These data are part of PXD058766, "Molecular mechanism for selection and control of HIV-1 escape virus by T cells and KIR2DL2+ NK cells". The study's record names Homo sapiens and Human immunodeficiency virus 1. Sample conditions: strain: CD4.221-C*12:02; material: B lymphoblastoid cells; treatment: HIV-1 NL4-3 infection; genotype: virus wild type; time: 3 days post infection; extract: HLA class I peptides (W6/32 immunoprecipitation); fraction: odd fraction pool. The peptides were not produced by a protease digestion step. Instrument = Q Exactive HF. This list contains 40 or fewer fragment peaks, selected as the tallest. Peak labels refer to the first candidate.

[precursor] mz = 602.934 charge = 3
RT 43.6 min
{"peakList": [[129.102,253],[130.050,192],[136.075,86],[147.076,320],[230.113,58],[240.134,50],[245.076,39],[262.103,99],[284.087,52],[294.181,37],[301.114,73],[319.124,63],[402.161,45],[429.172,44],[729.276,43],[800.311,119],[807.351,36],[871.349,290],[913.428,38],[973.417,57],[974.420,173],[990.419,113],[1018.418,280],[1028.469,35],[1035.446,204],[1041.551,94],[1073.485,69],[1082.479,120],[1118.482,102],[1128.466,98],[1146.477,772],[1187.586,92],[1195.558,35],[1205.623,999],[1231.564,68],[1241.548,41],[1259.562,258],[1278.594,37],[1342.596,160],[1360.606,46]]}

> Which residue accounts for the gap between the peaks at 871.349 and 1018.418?
The residue mass of phenylalanine (F) is 147.068, which matches the gap of 147.069.

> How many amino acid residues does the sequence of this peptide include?
Number of residues: 16.

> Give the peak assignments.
[(1146.48, "b10"), (147.08, "y1"), (871.35, "b8"), (1018.42, "b9"), (1259.56, "b11"), (130.05, "y1-NH3"), (1342.60, "b12-H2O"), (1082.48, "b10-CH4SO"), (800.31, "b7"), (990.42, "a9"), (1118.48, "a10"), (262.10, "y2"), (1128.47, "b10-H2O"), (136.08, "imm Y"), (301.11, "y3-H2O"), (1231.56, "a11"), (319.12, "y3"), (230.11, "internal TQ"), (1360.61, "b12"), (402.16, "internal TQGD"), (429.17, "y4-H2O"), (729.28, "b6"), (1241.55, "b11-H2O"), (245.08, "y2-NH3"), (807.35, "b8-CH4SO"), (1195.56, "b11-CH4SO")]

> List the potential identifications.
* HSM(ox)YHGAAFQLTQGDQ [99%]